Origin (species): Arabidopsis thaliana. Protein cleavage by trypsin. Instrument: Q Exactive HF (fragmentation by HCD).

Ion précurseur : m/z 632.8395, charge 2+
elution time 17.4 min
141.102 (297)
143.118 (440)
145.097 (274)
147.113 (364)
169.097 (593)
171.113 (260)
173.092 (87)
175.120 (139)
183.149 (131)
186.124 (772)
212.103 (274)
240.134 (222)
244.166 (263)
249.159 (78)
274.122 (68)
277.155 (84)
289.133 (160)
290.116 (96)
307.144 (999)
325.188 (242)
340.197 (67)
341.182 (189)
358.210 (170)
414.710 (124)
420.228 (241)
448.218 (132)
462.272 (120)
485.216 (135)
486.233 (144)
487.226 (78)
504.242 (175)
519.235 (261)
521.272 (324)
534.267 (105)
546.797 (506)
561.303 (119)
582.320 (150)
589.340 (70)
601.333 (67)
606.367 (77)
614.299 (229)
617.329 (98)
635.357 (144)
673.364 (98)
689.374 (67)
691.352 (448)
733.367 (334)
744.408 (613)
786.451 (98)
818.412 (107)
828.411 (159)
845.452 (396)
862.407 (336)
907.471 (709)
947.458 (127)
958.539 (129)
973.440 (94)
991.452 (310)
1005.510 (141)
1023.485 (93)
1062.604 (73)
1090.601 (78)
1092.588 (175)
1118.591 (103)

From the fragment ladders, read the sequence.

The precursor ion (m/z 632.8395, charge 2+) has a neutral mass of 1263.664 Da.

y ladder, read from the C-terminal end, beginning with water plus a proton (19.018):
y1 147.113: +128.095 = K
y2 307.144: +160.031 = C(+57.02)
y3 420.228: +113.084 = L/I
y4 534.267: +114.039 = N
y6 744.408: +210.141 = maybe L/I + P; order not shown
y7 907.471: +163.063 = Y
y8 1092.588: +185.117 = K(+57.02)
What remains between the final y ion and the whole peptide (MH+)? 172.08 = maybe A + T; order not shown

b series, reading in from the N-terminus, initial value a proton (1.007):
b2 173.092: +172.085 = maybe A + T; order not shown
b3 358.210: +185.118 = K(+57.02)
b4 521.272: +163.062 = Y
b 845.452: +324.180 = a gap, left open
b 958.539: +113.087 = L/I
Subtract the last b ion from the whole peptide (MH+, less water): 288.12 = maybe C(+57.02) + K; order not shown

Reading, N- to C-terminus: [gap 172.085]K(+57.02)Y[gap 210.141]NLC(+57.02)K (unresolved stretches are given as masses). Any L could be I.

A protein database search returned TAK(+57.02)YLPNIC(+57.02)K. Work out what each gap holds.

Gap 172.085 -> TA (172.085)
Gap 210.141 -> LP (210.137)
Peptide mass: 1263.665 Da (calculated).

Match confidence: 90%
Identified fragments:
a2: 145.10
y1: 147.11
b2: 173.09
int. PN: 212.10
int. YL-28: 249.16
int. IC(+57.02): 274.12
int. YL: 277.16
y2-18: 289.13
y2-17: 290.12
y2: 307.14
int. LPN: 325.19
b3-18: 340.20
b3-17: 341.18
b3: 358.21
y3: 420.23
int. K(+57.02)YL: 462.27
int. PNIC(+57.02): 485.22
b4-17: 504.24
b4: 521.27
y4: 534.27
y8^2: 546.80
y9^2: 582.32
y5-17: 614.30
b5-17: 617.33
y6: 744.41
b7: 845.45
y7: 907.47
b8: 958.54
y8: 1092.59